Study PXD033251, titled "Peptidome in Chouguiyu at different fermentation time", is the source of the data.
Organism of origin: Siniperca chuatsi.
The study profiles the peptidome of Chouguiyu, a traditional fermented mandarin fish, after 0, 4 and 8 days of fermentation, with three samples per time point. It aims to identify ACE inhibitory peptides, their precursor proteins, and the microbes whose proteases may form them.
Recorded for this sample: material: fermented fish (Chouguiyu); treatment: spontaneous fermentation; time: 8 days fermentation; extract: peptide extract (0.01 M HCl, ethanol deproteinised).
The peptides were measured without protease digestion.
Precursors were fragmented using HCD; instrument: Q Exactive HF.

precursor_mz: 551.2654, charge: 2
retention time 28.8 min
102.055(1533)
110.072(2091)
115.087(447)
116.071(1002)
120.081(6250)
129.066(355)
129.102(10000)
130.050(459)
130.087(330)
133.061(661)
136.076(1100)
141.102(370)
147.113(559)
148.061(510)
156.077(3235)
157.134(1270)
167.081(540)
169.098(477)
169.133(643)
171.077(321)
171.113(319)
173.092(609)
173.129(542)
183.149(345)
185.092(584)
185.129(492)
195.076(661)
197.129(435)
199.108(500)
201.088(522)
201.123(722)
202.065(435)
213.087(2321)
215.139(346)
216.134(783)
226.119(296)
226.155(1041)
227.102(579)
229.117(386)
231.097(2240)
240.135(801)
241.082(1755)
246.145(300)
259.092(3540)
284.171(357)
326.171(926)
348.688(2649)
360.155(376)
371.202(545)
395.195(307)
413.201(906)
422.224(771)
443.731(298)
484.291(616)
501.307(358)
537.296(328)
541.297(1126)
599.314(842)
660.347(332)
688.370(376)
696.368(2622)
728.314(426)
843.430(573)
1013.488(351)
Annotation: 156.077 [y1], 284.171 [y2], 371.202 [y3], 484.291 [y4], 599.314 [y5], 696.368 [y6], 348.688 [y6 2+], 843.430 [y7], 422.224 [y7 2+], 259.092 [b2], 241.082 [b2-H2O], 102.055 [a1], 231.097 [a2], 173.129 [internal-LS-CO], 185.092 [internal-PD-CO], 201.123 [internal-LS], 213.087 [internal-PD], 216.134 [internal-SK], 229.117 [internal-DL], 326.171 [internal-PDL], 360.155 [internal-FPD], 413.201 [internal-PDLS], 541.297 [internal-PDLSK], 110.072 [H immonium], 120.081 [F immonium]
Possible sequences:
* EEFPDLSKH	99%
Mods: none
Calculated monoisotopic mass: 1100.5138 Da
Bonds covered: 7 of 8
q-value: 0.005
Source protein: creatine kinase (C7ASM1)
Protein positions: 18-26
Measured neutral mass: 1100.516 Da
Order not fixed by the main ion series: none